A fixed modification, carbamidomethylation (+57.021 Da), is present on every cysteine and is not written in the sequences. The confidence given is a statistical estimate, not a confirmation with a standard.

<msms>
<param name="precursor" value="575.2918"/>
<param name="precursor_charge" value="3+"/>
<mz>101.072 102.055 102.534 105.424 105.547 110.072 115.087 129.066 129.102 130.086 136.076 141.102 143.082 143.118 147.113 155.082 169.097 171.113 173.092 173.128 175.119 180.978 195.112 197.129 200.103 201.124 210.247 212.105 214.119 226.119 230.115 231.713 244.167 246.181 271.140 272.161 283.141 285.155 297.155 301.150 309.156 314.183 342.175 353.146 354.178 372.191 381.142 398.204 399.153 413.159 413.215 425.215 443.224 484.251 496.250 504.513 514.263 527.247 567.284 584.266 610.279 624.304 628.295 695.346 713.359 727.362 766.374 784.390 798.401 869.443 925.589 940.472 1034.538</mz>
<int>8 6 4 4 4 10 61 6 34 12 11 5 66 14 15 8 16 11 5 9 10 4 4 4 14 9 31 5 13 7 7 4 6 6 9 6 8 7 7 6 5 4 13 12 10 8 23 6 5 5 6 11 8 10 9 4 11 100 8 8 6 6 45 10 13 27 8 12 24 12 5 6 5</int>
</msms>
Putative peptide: AAAGTAAAAGAAAAVTPN[Ammonia-loss]GEK [70%]
Neutral mass: 1722.854 Da
Explained peaks: 527.247: y5, 143.082: b2, 115.087: a2, 628.295: y6, 129.102: y1-H2O, 727.362: y7, 798.401: y8, 381.142: int PN[Ammonia-loss]GE, 147.113: y1, 200.103: int AAG, 143.118: int AV-CO, 713.359: b10, 214.119: b3, 353.146: int TPN[Ammonia-loss]G, 130.086: y1-NH3, 869.443: y9, 784.390: b11, 514.263: b7, 171.113: int AV, 425.215: b6-H2O, 695.346: b10-H2O, 354.178: b5-H2O, 271.140: b4, 496.250: b7-H2O, 173.128: int VT-CO, 201.124: int VT, 567.284: b8-H2O, 155.082: int TA-H2O, 443.224: b6, 372.191: b5, 101.072: int AG-CO, 285.155: int AAAA, 230.115: int AGT, 272.161: int AVT, 129.066: int AG, 940.472: y10, 102.055: Imm-E, 301.150: int AAGT, 610.279: y6-H2O, 212.105: int AGT-H2O, 173.092: int TA

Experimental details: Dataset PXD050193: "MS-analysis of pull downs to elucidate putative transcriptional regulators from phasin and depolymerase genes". This one is from Cupriavidus necator H16. Sample conditions: strain: Re2058/pCB113 (derived from H16); material: promoter pull-down eluate from crude protein extract; medium: mineral salts medium with canola oil and urea; treatment: promoter DNA pull-down. The sample was digested using trypsin. Acquired on Q Exactive HF. The peak lists were processed by MaxQuant, which moves fragments of known charge to their 1+ m/z.